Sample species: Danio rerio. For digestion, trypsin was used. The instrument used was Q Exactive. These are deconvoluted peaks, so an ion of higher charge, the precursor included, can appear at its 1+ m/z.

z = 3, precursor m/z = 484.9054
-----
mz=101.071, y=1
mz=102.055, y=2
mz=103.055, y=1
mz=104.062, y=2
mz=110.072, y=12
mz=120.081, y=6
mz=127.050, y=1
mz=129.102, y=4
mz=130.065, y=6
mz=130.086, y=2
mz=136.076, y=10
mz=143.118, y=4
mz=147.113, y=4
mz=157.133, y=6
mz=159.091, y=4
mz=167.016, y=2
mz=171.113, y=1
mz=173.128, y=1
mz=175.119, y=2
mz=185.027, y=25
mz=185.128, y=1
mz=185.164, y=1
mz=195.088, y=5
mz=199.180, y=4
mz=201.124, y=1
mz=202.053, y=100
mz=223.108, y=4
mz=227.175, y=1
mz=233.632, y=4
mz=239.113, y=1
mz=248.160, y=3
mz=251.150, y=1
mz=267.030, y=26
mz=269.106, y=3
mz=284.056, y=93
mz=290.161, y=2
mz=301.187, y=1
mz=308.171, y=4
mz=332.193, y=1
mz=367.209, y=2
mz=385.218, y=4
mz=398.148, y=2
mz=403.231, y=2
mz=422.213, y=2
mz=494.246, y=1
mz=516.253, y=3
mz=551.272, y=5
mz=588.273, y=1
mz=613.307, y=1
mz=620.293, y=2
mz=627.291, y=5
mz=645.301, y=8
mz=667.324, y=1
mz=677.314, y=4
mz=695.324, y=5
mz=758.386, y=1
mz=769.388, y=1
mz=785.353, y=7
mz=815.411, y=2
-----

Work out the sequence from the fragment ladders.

Taking the precursor at m/z 484.9054 with its charge of 3+, we get a neutral mass of 1451.694 Da.

Reading the y ions from the C-terminus, with water plus a proton (19.018) as the start:
y1 147.113: +128.095 = K
y2 248.160: +101.047 = T
y3 385.218: +137.058 = H
y5 645.301: +260.083 = a gap, perhaps E + M
y6 758.386: +113.085 = L/I
y7 815.411: +57.025 = G
What remains between the final y ion and the whole peptide (MH+)? 637.29 = a gap (residues unknown)

For the b series, read from the N-terminus and start from a proton (1.007):
b2 195.088: +194.081 = a gap, perhaps G + H
b3 308.171: +113.083 = L/I
b4 494.246: +186.075 = W
b5 551.272: +57.026 = G
b7 695.324: +144.052 = a gap, perhaps G + S

The complement of y 815.411 lies 87.03 from b 551.272: S

Combined: <194.081>LWGSGL<260.083>HTK. These steps give only the mass of each gap. L = Leu or Ile.

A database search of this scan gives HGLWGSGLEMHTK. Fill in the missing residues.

HG weighs 194.080, for the gap of 194.081.
EM weighs 260.083, for the gap of 260.083.
The peptide's calculated mass is 1451.698 Da.

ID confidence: confident
Peak labels: 147.11: y1; 248.16: y2; 385.22: y3; 645.30: y5; 758.39: y6; 815.41: y7; 195.09: b2; 308.17: b3; 494.25: b4; 551.27: b5; 695.32: b7; 129.10: y1-H2O; 130.09: y1-NH3; 367.21: y3-H2O; 627.29: y5-H2O; 290.16: b3-H2O; 620.29: b6-H2O; 677.31: b7-H2O; 102.06: E immonium; 110.07: H immonium; 159.09: W immonium